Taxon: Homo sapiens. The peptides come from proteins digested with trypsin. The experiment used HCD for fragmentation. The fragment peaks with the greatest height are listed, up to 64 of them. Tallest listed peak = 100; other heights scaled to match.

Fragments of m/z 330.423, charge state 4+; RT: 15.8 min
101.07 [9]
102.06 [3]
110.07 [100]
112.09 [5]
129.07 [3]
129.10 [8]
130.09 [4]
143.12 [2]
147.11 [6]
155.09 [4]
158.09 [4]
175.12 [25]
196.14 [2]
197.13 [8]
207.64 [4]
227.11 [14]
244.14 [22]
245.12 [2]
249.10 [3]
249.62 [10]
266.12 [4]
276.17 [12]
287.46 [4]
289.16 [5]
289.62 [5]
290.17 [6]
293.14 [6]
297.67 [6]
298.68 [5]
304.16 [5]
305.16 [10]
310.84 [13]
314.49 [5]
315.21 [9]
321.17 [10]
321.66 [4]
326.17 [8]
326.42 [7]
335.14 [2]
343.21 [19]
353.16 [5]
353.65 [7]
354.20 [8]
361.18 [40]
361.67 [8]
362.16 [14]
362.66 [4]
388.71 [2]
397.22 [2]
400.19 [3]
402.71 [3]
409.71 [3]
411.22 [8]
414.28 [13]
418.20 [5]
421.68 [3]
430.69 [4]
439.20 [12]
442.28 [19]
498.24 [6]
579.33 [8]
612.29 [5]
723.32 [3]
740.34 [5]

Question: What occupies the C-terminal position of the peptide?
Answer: Arginine, R.

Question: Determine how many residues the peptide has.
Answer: Peptide length = 11 residues.

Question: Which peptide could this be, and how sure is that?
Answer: {"SRVVHQNHGER": "99%"}

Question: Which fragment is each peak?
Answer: 175.12 -> y1+ +R | 304.16 -> y2+ +E | 361.18 -> y3+ +G | 498.24 -> y4+ +H | 249.62 -> y4++ | 612.29 -> y5+ +N | 740.34 -> y6+ +Q | 439.20 -> y7++ +H | 293.14 -> y7+++ | 244.14 -> b2+ +SR | 343.21 -> b3+ +V | 442.28 -> b4+ +V | 579.33 -> b5+ +H | 290.17 -> b5++ | 354.20 -> b6++ +Q | 411.22 -> b7++ +N | 158.09 -> y1-NH3+ | 723.32 -> y6-NH3+ | 361.67 -> y6-H2O++ | 430.69 -> y7-NH3++ | 227.11 -> b2-NH3+ | 402.71 -> b7-NH3++ | 315.21 -> a3+ | 414.28 -> a4+ | 266.12 -> int(HQ) | 101.07 -> Q immonium | 102.06 -> E immonium | 110.07 -> H immonium | 112.09 -> R-NH3 immonium

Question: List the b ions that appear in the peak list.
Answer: b2, b3, b4, b5, b6 and b7.

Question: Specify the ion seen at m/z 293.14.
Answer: The peak at m/z 293.14 is y7+++: the last 7 residues (HQNHGER), charge 3+.

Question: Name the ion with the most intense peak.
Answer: Ion H immonium is the peak at m/z 110.07: the immonium ion of histidine.